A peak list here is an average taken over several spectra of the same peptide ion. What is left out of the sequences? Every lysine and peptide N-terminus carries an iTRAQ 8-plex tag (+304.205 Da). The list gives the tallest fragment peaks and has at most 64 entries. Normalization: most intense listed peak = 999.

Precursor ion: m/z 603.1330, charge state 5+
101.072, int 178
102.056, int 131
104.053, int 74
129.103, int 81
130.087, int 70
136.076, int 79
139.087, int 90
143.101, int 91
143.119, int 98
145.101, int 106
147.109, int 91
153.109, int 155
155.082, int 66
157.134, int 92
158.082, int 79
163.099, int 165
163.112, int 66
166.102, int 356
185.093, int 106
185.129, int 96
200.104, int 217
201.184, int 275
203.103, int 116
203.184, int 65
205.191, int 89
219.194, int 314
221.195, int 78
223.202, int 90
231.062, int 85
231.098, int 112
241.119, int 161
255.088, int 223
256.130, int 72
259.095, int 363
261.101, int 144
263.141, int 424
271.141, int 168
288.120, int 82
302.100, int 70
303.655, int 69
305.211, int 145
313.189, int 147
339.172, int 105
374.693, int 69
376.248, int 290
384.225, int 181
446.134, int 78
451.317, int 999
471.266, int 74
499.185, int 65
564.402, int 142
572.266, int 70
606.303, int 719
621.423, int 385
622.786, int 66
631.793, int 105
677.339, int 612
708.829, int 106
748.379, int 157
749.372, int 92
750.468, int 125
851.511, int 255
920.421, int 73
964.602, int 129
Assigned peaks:
m/z 451.317: y1 +K
m/z 564.402: y2 +L
m/z 621.423: y3 +G
m/z 750.468: y4 +E
m/z 851.511: y5 +T
m/z 964.602: y6 +I
m/z 376.248: b1 +A
m/z 606.303: b3 +N[Deamidated]D
m/z 677.339: b4 +A
m/z 748.379: b5 +A
m/z 920.421: b7 +GD
m/z 200.104: internal-AAG
m/z 271.141: internal-AQA
m/z 288.120: internal-TEG
m/z 302.100: internal-N[Deamidated]DA
m/z 313.189: internal-LAQ
m/z 384.225: internal-LAQA
m/z 101.072: immonium Q
m/z 102.056: immonium E
m/z 305.211: whole tag
m/z 749.372: b5 M+1
Best hit: AN[Deamidated]DAAGDGTTTATVLAQAIITEGLK
P(correct): 0.90
Close rivals: none
Chemical formula: C115[13C]14H219N33[15N]2O46; Theoretical neutral mass: 3010.6284 Da; From protein: Chaperonin GroEL (groEL, P0A6F5); Species: Escherichia coli; Order not shown by the fragments: N2-D3, G6-D7, G8-I19

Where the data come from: The sample was obtained from Escherichia coli. Method used for fragmentation: HCD.